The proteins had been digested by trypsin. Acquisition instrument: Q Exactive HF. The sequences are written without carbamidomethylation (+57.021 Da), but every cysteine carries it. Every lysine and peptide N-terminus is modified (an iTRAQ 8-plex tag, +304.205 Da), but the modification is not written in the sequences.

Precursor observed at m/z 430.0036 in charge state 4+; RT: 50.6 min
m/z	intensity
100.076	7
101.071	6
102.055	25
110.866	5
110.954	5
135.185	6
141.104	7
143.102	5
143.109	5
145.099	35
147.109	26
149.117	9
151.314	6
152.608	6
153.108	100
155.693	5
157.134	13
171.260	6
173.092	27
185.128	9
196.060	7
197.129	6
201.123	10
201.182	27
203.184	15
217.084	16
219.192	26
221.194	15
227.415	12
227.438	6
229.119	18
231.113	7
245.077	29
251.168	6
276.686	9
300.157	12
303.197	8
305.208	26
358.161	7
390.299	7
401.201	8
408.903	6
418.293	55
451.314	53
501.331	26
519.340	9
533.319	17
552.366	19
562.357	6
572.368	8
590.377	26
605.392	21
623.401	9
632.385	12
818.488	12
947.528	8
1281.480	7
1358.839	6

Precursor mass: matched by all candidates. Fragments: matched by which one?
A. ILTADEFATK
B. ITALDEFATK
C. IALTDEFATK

Pick B, ITALDEFATK.

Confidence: very strong
Peak assignments: y1 (451.314), y2 (552.366), y2^2 (276.686), y3 (623.401), b1 (418.293), b2 (519.340), b3 (590.377), b5 (818.488), b6 (947.528), y3-18 (605.392), y3-18^2 (303.197), b2-18 (501.331), b3-18 (572.368), a1 (390.299), int. LDE (358.161), int. TALD (401.201), imm(E) (102.055), cleaved tag (305.208)